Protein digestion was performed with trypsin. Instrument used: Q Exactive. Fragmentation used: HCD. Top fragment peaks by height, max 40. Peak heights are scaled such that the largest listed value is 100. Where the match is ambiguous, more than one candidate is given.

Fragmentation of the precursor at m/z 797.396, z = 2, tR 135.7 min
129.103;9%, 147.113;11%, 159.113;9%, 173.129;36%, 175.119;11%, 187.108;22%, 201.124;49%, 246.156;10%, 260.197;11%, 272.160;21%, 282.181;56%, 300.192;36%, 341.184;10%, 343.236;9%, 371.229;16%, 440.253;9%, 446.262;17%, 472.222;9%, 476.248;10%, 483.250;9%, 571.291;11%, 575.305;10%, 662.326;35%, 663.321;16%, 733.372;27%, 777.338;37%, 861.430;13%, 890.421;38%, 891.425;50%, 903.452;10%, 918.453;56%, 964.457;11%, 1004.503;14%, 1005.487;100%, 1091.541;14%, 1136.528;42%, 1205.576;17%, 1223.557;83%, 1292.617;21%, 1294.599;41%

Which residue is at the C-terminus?
K, that is, lysine.

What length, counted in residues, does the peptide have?
Residues: 16.

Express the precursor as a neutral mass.
1592.777 Da, found by subtracting 1.00728 from the m/z and multiplying the difference by 2.

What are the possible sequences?
VSLASMSGQASEGELK (prob. 99%)

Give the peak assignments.
y10 1005.487, y12 1223.557, b3-H2O 282.181, y9 918.453, int. SL 201.124, y11 1136.528, y13 1294.599, b3 300.192, int. SL-CO 173.129, y7 733.372, b2 187.108, int. SLA 272.160, y4 446.262, b4 371.229, b6-H2O 571.291, y1 147.113, y2 260.197, y5 575.305, y1-H2O 129.103, a2 159.113, b5-H2O 440.253, a4 343.236

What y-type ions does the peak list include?
y1, y2, y4, y5, y7, y9, y10, y11, y12 and y13.